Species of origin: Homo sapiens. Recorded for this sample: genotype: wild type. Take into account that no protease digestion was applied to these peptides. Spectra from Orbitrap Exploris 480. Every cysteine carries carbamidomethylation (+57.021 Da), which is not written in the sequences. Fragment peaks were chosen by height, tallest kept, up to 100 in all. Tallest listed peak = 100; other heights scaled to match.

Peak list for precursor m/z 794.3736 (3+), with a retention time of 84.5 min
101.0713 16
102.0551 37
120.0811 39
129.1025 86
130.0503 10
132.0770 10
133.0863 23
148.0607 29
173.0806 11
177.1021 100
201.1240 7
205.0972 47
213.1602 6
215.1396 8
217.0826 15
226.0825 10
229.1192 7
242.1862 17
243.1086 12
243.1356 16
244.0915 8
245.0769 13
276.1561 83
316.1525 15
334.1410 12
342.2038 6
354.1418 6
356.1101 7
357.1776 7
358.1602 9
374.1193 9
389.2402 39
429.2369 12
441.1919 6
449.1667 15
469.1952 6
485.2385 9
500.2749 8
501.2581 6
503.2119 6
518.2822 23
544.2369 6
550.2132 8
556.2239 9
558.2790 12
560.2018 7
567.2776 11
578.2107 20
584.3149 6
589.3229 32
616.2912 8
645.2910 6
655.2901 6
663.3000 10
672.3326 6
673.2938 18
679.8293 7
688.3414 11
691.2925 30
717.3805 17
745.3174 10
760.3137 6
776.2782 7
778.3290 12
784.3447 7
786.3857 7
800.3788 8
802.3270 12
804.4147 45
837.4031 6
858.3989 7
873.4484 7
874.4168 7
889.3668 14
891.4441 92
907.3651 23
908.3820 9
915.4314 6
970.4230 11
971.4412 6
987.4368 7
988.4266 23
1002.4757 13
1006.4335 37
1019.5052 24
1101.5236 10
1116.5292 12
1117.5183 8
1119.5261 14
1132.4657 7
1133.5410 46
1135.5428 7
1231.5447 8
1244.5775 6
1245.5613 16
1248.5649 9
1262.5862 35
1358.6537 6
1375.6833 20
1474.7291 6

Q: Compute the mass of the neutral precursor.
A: A neutral mass of 2380.099 Da follows from (m/z − 1.00728) × 3.

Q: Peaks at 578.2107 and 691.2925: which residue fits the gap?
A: The gap is 113.0818, which matches leucine or isoleucine (L/I), residue mass 113.0841.

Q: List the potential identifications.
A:
- GFEDELSEVLENQSSQAELKE	0.99

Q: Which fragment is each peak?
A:
148.0607  y1
276.1561  y2
389.2402  y3
518.2822  y4
589.3229  y5
717.3805  y6
804.4147  y7
891.4441  y8
1019.5052  y9
1133.5410  y10
567.2776  y10 2+
1262.5862  y11
1375.6833  y12
688.3414  y12 2+
1474.7291  y13
205.0972  b2
334.1410  b3
449.1667  b4
578.2107  b5
691.2925  b6
778.3290  b7
907.3651  b8
1006.4335  b9
1119.5261  b10
1248.5649  b11
1117.5183  b20 2+
130.0503  y1-H2O
500.2749  y4-H2O
501.2581  y4-NH3
874.4168  y8-NH3
1002.4757  y9-NH3
1116.5292  y10-NH3
558.2790  y10-H2O 2+
1244.5775  y11-H2O
1245.5613  y11-NH3
1358.6537  y12-NH3
679.8293  y12-NH3 2+
837.4031  y15-NH3 2+
560.2018  b5-H2O
673.2938  b6-H2O
760.3137  b7-H2O
889.3668  b8-H2O
988.4266  b9-H2O
1101.5236  b10-H2O
177.1021  a2
550.2132  a5
663.3000  a6
201.1240  int. LS
213.1602  int. VL
215.1396  int. EL-CO
217.0826  int. SE
226.0825  int. EN-H2O
229.1192  int. EV
242.1862  int. LK
243.1086  int. NQ
243.1356  int. EL
244.0915  int. EN
245.0769  int. ED
316.1525  int. SEV
342.2038  int. EVL
356.1101  int. EDE-H2O
357.1776  int. LEN
358.1602  int. DEL
374.1193  int. EDE
429.2369  int. LSEV
485.2385  int. LENQ
101.0713  Imm-Q
102.0551  Imm-E
120.0811  Imm-F

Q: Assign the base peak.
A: mz=177.1021; ion=a2; description=the first 2 residues (GF), charge 1+, minus CO

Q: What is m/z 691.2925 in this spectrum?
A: The annotation at m/z 691.2925 is b6, which stands for the first 6 residues (GFEDEL), charge 1+.